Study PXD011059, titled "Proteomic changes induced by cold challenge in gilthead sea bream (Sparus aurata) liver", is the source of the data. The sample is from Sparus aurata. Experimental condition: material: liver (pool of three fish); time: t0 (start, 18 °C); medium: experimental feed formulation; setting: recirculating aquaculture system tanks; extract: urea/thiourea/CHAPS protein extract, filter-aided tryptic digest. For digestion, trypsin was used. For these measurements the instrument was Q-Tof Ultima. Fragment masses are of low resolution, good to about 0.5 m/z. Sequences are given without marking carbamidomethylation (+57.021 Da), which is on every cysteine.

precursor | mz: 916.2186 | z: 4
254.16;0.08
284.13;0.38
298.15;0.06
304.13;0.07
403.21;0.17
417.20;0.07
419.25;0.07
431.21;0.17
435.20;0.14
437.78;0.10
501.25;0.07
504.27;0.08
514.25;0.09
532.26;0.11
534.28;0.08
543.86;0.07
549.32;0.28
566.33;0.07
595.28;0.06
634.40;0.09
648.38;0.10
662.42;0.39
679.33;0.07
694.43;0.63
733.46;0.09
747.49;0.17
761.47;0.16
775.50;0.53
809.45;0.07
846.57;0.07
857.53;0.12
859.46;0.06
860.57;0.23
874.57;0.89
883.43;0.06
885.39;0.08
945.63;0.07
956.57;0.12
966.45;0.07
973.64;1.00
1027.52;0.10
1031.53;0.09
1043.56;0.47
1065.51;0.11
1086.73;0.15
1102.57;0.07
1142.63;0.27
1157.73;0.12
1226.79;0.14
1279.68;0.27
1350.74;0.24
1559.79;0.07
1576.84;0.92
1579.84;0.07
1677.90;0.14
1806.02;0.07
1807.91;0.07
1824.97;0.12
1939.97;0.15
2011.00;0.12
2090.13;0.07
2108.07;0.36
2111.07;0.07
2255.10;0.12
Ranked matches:
1. ILAHNLIVVIASYFPADFTPEAHVSFDKFLMR - 99%
Calculated mass: 3660.9167 Da
Mass error: -19.5 ppm
Cleavages seen: 25 of 31
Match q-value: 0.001
Protein: Hemoglobin subunit alpha-B-like (LOC115576217, A0A671UGD7)
Taxon: Sparus aurata
Stretches of unproven order: I1-A3, S12-Y13, P20-E21, L30-R32
Matched peaks:
| m/z | ion |
|---|---|
| 419.25 | y3 |
| 566.33 | y4 |
| 284.13 | y4++ |
| 694.43 | y5 |
| 809.45 | y6 |
| 956.57 | y7 |
| 1043.56 | y8 |
| 1142.63 | y9 |
| 1279.68 | y10 |
| 1350.74 | y11 |
| 1576.84 | y13 |
| 1677.90 | y14 |
| 1824.97 | y15 |
| 1939.97 | y16 |
| 2011.00 | y17 |
| 2108.07 | y18 |
| 2255.10 | y19 |
| 859.46 | y22+++ |
| 298.15 | b3 |
| 435.20 | b4 |
| 549.32 | b5 |
| 662.42 | b6 |
| 775.50 | b7 |
| 874.57 | b8 |
| 437.78 | b8++ |
| 973.64 | b9 |
| 1086.73 | b10 |
| 543.86 | b10++ |
| 1157.73 | b11 |
| 1559.79 | y13-NH3 |
| 1807.91 | y15-NH3 |
| 2090.13 | y18-H2O |
| 417.20 | b4-H2O |
| 532.26 | b5-NH3 |
| 857.53 | b8-NH3 |
| 1226.79 | b12-H2O |
| 634.40 | a6 |
| 747.49 | a7 |
| 846.57 | a8 |
| 945.63 | a9 |